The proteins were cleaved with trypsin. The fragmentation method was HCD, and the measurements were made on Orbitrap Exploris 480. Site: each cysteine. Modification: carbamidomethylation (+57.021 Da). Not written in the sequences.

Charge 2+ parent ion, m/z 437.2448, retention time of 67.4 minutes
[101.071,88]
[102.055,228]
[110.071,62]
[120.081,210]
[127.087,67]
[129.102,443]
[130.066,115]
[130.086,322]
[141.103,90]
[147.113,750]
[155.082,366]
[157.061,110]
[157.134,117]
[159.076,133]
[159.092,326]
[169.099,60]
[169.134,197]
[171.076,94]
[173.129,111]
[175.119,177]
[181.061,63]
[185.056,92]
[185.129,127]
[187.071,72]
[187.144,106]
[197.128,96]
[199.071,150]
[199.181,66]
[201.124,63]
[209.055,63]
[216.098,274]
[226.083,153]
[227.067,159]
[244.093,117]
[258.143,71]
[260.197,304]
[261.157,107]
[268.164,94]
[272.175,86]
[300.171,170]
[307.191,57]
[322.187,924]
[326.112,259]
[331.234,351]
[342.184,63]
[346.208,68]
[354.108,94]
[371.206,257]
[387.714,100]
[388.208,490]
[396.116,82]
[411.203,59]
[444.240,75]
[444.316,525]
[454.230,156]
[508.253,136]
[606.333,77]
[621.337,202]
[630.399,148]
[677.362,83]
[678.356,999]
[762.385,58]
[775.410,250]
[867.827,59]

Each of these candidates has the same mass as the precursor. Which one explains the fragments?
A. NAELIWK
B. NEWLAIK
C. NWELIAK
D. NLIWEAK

B - NEWLAIK. The b and y ion matches total 1 for A, 6 for B, 3 for C and 1 for D.

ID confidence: 0.99
Fragment annotation: 147.113 = y(1), 260.197 = y(2), 331.234 = y(3), 444.316 = y(4), 630.399 = y(5), 244.093 = b(2), 129.102 = y(1)-H2O, 130.086 = y(1)-NH3, 307.191 = y(5)-NH3++, 226.083 = b(2)-H2O, 227.067 = b(2)-NH3, 216.098 = a(2), 371.206 = int(WLA), 102.055 = E immonium, 159.092 = W immonium